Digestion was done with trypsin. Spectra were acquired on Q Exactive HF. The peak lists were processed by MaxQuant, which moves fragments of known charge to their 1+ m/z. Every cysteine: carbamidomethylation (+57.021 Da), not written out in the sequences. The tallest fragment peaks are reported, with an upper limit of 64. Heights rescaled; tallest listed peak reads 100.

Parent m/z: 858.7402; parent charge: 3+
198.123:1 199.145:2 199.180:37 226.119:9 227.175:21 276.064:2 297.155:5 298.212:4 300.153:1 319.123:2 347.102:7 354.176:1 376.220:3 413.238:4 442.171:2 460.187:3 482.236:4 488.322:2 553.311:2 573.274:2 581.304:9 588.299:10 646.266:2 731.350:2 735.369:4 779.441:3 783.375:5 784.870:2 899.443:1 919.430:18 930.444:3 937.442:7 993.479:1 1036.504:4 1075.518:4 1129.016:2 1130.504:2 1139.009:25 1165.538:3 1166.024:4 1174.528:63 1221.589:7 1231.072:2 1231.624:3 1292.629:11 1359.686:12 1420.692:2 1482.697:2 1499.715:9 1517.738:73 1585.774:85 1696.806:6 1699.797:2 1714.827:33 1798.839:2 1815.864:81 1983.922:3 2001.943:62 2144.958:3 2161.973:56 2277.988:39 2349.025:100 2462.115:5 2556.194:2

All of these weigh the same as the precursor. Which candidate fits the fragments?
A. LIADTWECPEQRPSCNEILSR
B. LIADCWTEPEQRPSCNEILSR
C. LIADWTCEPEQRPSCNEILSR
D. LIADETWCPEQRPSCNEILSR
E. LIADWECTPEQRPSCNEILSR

B, peptide LIADCWTEPEQRPSCNEILSR. A count of matched b and y ions gives 13 for A, 17 for B, 14 for C, 13 for D and 13 for E.

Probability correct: 0.99
Assignments: a2 = 199.18, b2 = 227.18, internal DC = 276.06, b3 = 298.21, internal ADC = 347.10, b4 = 413.24, internal IADC = 460.19, y4 = 488.32, b5 = 573.27, y13-NH3++ = 784.87, y15-H2O++ = 899.44, y9 = 1075.52, y18-NH3++ = 1130.50, y18++ = 1139.01, y19-H2O++ = 1165.54, y19-NH3++ = 1166.02, y19++ = 1174.53, y20++ = 1231.07, y10 = 1231.62, y11 = 1359.69, b12-NH3 = 1482.70, b12 = 1499.72, y13 = 1585.77, y14-H2O = 1696.81, y14 = 1714.83, y15-NH3 = 1798.84, y15 = 1815.86, y16-H2O = 1983.92, y16 = 2001.94, y17-NH3 = 2144.96, y17 = 2161.97